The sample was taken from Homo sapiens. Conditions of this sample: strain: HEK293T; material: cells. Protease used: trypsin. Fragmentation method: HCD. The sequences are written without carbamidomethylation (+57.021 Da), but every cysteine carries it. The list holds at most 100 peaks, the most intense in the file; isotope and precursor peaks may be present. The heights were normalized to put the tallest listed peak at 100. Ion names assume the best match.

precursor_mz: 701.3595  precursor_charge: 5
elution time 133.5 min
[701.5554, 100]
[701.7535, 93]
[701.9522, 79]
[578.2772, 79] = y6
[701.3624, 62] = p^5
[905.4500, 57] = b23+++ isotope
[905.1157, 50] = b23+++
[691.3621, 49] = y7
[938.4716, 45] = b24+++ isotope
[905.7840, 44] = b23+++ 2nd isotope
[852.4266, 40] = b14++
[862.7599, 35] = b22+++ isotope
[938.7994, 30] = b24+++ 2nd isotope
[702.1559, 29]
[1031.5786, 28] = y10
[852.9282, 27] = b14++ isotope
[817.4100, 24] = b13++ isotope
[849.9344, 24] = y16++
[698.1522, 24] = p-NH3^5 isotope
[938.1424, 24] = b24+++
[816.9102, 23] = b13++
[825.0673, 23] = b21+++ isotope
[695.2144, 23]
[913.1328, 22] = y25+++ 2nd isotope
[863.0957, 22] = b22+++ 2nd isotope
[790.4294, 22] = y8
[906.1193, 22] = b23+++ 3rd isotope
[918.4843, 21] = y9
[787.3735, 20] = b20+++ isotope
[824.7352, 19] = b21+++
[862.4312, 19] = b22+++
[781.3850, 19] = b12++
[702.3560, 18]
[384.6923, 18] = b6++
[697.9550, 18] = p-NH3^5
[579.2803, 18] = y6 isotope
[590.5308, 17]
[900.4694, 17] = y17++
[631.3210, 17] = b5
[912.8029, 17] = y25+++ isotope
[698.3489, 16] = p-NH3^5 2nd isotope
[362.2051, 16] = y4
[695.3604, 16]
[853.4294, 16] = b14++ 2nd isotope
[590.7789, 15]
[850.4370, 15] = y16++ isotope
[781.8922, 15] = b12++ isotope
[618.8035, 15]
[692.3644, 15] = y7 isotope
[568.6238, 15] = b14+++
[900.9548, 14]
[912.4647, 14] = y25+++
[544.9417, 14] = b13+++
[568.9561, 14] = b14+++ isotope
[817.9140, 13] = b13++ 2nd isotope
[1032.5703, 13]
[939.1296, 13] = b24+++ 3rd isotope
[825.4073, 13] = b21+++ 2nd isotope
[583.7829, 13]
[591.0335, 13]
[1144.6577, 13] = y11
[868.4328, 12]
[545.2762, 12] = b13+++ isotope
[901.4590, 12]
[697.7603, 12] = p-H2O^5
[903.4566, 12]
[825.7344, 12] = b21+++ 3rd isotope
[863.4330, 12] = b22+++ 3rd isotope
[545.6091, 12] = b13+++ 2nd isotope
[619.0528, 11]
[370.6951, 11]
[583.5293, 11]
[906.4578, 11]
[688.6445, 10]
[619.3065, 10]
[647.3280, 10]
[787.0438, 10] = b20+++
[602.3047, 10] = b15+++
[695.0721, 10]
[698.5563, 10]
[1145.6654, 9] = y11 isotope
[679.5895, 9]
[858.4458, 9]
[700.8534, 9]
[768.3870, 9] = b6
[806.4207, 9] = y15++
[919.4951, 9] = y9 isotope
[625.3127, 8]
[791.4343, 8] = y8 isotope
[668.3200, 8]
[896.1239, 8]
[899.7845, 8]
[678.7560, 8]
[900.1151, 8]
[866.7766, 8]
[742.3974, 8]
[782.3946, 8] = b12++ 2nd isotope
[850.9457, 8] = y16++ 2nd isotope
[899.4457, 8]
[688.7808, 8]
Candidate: DYRPVHYFRPMVAATSENSHLLQVLSESAGK
Reliability: high
Formula: C155H240N44O47S | Bond coverage: 14 of 30 | Species: Homo sapiens | Order not fixed by the main ion series: D1-V5, Y7-V12, E17-H20, S26-E27, S28-K31